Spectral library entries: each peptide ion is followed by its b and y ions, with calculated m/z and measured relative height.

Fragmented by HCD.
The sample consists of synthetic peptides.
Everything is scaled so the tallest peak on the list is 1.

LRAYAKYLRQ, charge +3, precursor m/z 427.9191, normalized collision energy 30
<peaks>
147.076 0.09 "y1"
270.192 0.07 "b2"
290.166 0.08 "y4++"
303.178 0.12 "y2"
341.230 0.05 "b3"
352.216 0.02 "b6++"
354.214 0.07 "y5++"
416.262 0.49 "y3"
433.748 0.11 "b7++"
504.293 0.25 "b4"
568.340 0.03 "b9++"
575.330 0.58 "b5"
579.325 1.00 "y4"
703.425 0.22 "b6"
707.420 0.12 "y5"
778.457 0.02 "y6"
</peaks>

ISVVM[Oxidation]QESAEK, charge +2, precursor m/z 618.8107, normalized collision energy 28
<peaks>
147.113 0.10 "y1"
201.123 0.36 "b2"
276.155 0.07 "y2"
300.192 0.22 "b3"
347.193 0.08 "y3"
399.260 0.09 "b4"
419.684 0.14 "y7++"
434.225 0.21 "y4"
469.218 0.44 "y8++"
518.753 0.35 "y9++"
546.296 0.03 "b5"
562.269 0.20 "y10++"
563.267 0.14 "y5"
691.326 0.34 "y6"
803.397 0.02 "b7"
838.361 1.00 "y7"
937.430 0.98 "y8"
1036.498 0.43 "y9"
1090.509 0.02 "b10"
1123.530 0.53 "y10"
</peaks>

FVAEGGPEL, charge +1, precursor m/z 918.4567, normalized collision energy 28
<peaks>
247.144 0.17 "b2"
261.145 0.03 "y2"
318.181 0.16 "b3"
358.197 1.00 "y3"
415.219 0.30 "y4"
447.224 0.09 "b4"
472.240 0.34 "y5"
504.245 0.06 "b5"
561.267 0.16 "b6"
601.283 0.23 "y6"
658.320 0.03 "b7"
672.320 0.29 "y7"
771.388 0.03 "y8"
787.362 0.15 "b8"
</peaks>